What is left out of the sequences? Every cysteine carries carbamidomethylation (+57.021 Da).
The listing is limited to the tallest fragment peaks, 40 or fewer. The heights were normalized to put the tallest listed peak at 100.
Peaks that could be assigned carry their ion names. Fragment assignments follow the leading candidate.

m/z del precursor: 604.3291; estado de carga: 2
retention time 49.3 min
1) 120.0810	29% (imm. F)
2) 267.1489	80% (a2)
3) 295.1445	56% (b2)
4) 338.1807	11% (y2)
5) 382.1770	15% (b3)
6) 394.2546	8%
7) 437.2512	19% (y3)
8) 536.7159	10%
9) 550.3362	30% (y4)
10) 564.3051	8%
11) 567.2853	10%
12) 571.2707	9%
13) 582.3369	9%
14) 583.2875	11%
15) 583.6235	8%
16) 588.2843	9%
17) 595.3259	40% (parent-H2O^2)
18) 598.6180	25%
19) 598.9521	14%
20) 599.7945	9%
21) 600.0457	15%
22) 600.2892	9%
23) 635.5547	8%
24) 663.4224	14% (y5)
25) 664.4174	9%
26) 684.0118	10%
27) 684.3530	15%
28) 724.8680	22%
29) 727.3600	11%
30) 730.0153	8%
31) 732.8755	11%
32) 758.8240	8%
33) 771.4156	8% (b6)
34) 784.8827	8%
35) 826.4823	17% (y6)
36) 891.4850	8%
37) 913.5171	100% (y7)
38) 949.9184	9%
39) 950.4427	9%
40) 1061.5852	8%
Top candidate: FFSYILVYR
Certainty: 0.99
Modified residues: none; Calculated mass: 1206.6437 Da; Matched intensity: 58%; Precursor neutral mass: 1206.644 Da; Order not shown by the fragments: Y8-R9

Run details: Sample details: run type: standard. Fragmentation | HCD. Material: synthetic peptides.